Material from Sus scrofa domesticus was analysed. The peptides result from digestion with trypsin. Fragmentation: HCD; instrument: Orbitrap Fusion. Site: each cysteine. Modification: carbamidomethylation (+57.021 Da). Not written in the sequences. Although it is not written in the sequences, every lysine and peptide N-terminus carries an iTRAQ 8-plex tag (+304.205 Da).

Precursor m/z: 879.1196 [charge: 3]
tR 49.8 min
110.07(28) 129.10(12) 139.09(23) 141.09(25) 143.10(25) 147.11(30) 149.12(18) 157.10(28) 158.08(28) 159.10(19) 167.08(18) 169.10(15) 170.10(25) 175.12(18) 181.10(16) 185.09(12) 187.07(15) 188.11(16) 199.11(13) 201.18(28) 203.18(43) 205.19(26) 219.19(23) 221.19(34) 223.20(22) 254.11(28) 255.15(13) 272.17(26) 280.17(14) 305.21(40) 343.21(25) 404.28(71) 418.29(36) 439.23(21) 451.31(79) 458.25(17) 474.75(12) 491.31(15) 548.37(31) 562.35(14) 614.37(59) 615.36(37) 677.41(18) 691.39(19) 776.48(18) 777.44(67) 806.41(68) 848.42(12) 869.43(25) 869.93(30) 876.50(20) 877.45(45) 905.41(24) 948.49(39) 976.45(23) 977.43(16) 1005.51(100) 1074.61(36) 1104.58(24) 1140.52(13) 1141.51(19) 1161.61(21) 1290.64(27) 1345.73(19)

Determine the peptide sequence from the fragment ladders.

The precursor is at m/z 879.1196, its charge is 3+, and its neutral mass is 2634.337 Da.

We read the y series from the C-terminus, starting from water plus a proton (19.018):
y1 451.31: +432.29 = K(+304.21)
y2 614.37: +163.06 = Y
y3 777.44: +163.07 = Y
y4 876.50: +99.06 = V
y6 1074.61: +198.11 = possibly P + T (order not shown)
y? 1345.73: +271.12 = possibly D + R (order not shown)
What is left from the last y ion to MH+: 1289.61 = a gap (residues unknown)

For the b series, read from the N-terminus and start from a proton (1.007):
b1 404.28: +403.27 = V with the terminal +304.21
b2 491.31: +87.03 = S
b3 562.35: +71.04 = A
b4 691.39: +129.04 = E
b5 806.41: +115.02 = a mass that would fit D
b6 877.45: +71.04 = A
b7 948.49: +71.04 = A
b8 1005.51: +57.02 = G
b9 1104.58: +99.07 = V
b10 1161.61: +57.03 = G
b11 1290.64: +129.03 = E

What the steps support is VSAE[115.02 Da]AAGVGE[271.12 Da][198.11 Da]VYYK; they leave the rest open.

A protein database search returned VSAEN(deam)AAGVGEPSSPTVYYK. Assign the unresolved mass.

The gap of 115.02 is N(deam), calculated 115.027.
The gap of 271.12 is PSS, calculated 271.117.
The gap of 198.11 is PT, calculated 198.100.
Total: 2634.364 Da calculated, 2634.337 Da from the precursor.

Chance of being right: 0.99
Matched peaks: 129.10 internal GV-CO | 157.10 internal GV | 167.08 internal PS-H2O | 181.10 internal PT-H2O | 185.09 internal PS | 187.07 internal N(deam)A | 199.11 internal PT | 404.28 b1 | 451.31 y1 | 491.31 b2 | 562.35 b3 | 614.37 y2 | 691.39 b4 | 777.44 y3 | 806.41 b5 | 876.50 y4 | 877.45 b6 | 948.49 b7 | 1005.51 b8 | 1074.61 y6 | 1104.58 b9 | 1161.61 b10 | 1290.64 b11 | 1345.73 y9